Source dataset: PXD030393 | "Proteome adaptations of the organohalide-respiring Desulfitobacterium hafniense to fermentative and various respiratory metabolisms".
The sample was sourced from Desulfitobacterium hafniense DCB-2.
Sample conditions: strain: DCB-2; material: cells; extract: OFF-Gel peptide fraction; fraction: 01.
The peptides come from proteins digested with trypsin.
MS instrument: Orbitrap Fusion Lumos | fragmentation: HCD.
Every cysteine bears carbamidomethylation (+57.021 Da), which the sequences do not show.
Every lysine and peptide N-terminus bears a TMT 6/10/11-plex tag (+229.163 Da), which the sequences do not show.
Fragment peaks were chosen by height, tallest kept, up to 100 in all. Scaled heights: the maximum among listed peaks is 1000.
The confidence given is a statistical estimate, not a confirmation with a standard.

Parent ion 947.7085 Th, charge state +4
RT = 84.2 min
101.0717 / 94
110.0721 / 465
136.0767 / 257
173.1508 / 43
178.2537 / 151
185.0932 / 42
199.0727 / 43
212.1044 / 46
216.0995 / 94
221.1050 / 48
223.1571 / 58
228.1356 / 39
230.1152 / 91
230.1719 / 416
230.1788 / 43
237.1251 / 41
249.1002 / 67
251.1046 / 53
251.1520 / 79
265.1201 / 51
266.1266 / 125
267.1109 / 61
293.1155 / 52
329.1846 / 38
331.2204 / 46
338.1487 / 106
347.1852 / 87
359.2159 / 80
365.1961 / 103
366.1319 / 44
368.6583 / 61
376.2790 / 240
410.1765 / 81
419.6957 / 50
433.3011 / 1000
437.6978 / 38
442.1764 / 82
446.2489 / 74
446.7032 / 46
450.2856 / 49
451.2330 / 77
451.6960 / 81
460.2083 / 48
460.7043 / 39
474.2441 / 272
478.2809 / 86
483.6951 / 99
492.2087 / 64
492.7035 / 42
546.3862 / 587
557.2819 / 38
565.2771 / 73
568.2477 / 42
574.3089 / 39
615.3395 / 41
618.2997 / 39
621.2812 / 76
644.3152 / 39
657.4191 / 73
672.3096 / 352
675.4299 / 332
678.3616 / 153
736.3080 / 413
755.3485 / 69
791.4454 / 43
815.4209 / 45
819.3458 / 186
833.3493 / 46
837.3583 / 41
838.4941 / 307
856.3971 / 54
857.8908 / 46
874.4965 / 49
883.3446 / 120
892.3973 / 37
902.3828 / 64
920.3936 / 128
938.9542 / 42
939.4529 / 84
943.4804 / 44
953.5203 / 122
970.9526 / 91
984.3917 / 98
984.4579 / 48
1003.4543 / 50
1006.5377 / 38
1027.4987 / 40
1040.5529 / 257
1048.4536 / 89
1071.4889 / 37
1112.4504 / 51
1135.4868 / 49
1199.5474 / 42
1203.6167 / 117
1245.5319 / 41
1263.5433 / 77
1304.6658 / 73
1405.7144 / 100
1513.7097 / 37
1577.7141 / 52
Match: EDM(+15.99)DM(+15.99)TQSQIAEHLNIHQTTYSDYEIGK
Estimated confidence: secure
Formula: C155[13C]8H253N39[15N]2O58S2
Calculated monoisotopic mass: 3786.7759 Da
Bonds covered: 17 of 27
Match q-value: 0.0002
Protein match: Transcriptional regulator, XRE family (Dhaf_0599, B8FV19)
Position in protein: 10-37
Protein's organism: Desulfitobacterium hafniense
Order taken from the database: S8-Q18
Explained peaks: 101.0717 [immonium Q]; 110.0721 [immonium H]; 136.0767 [immonium Y]; 212.1044 [internal TQ-H2O]; 216.0995 [internal QS]; 223.1571 [internal HL-CO]; 228.1356 [internal LN]; 230.1152 [internal TQ]; 230.1719 [intact tag]; 237.1251 [internal TY-CO]; 249.1002 [internal EH-H2O]; 251.1046 [internal YS]; 251.1520 [internal HL]; 265.1201 [internal TY]; 266.1266 [internal HQ]; 267.1109 [internal EH]; 293.1155 [internal YE]; 329.1846 [internal SQI]; 331.2204 [a1]; 338.1487 [internal AEH]; 359.2159 [b1]; 365.1961 [internal HLN]; 366.1319 [internal YSD]; 376.2790 [y1]; 433.3011 [y2]; 446.2489 [a2]; 451.2330 [internal IAEH]; 474.2441 [b2]; 478.2809 [internal HLNI]; 546.3862 [y3]; 557.2819 [b3-CH4SO]; 621.2812 [b3]; 657.4191 [y4-H2O]; 672.3096 [b4-CH4SO]; 675.4299 [y4]; 736.3080 [b4]; 819.3458 [b5-CH4SO]; 838.4941 [y5]; 883.3446 [b5]; 920.3936 [b6-CH4SO]; 953.5203 [y6]; 984.3917 [b6]; 1040.5529 [y7]; 1048.4536 [b7-CH4SO]; 1112.4504 [b7]; 1135.4868 [b8-CH4SO]; 1203.6167 [y8]; 1263.5433 [b9-CH4SO]; 1304.6658 [y9]; 1405.7144 [y10]